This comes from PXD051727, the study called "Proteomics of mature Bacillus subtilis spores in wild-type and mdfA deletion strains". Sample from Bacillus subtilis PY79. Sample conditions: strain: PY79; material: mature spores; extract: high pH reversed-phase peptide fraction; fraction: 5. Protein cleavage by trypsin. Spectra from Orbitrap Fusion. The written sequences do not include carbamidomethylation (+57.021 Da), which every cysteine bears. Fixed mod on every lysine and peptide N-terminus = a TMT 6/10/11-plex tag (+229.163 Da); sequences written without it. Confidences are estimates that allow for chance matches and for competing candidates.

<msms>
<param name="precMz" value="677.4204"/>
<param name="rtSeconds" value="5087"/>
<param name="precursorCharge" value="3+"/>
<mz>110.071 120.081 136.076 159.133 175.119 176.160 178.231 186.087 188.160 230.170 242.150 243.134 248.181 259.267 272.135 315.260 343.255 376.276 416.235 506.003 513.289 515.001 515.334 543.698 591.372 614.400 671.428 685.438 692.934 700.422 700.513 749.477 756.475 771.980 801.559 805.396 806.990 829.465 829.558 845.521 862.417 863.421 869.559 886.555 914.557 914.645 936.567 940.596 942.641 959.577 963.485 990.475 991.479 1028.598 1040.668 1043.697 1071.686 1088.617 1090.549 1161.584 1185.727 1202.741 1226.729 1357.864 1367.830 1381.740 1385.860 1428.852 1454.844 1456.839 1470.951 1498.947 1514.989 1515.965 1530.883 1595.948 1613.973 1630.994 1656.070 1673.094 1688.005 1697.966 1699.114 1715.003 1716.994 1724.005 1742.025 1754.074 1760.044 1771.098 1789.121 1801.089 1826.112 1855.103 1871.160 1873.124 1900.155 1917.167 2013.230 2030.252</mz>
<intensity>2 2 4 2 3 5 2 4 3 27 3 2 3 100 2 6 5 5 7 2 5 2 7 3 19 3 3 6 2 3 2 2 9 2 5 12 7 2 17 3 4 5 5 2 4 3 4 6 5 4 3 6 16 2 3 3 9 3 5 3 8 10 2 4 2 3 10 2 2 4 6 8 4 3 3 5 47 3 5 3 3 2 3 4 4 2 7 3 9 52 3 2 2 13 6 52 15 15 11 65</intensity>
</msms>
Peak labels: intact tag = 230.17 | y2-H2O = 242.15 | y2-NH3 = 243.13 | a1 = 315.26 | b1 = 343.26 | b2 = 700.51 | a3 = 801.56 | b3 = 829.56 | a4 = 914.65 | b4 = 942.64 | y6 = 959.58 | b5 = 1071.69 | y7 = 1088.62 | b6 = 1185.73 | b8 = 1656.07 | y10 = 1688.01 | b9-NH3 = 1754.07 | b9 = 1771.10 | p = 2030.25
Ranked matches: {"IKELENKLDQL": "99%"}
Modifications: only the fixed ones | Formula: C83[13C]12H163N18[15N]3O26 | Calculated monoisotopic mass: 2029.2392 Da | From protein: 1-acyl-sn-glycerol-3-phosphate acyltransferase (plsC, O07584) | Position in protein: 189-199 | Neutral mass: 2029.239 Da | Order taken from the database: K7-L8, Q10-L11
Further peaks fit a co-eluting peptide: GEPYEGQVAIAAVILNR (3+, m/z 677.05): y1 = 175.12 | b2 = 416.24 | b3 = 513.29 | y4 = 515.33 | y5 = 614.40 | y6 = 685.44 | y7 = 756.48 | b5 = 805.40 | b6 = 862.42 | y8 = 869.56 | y9 = 940.60 | b7 = 990.48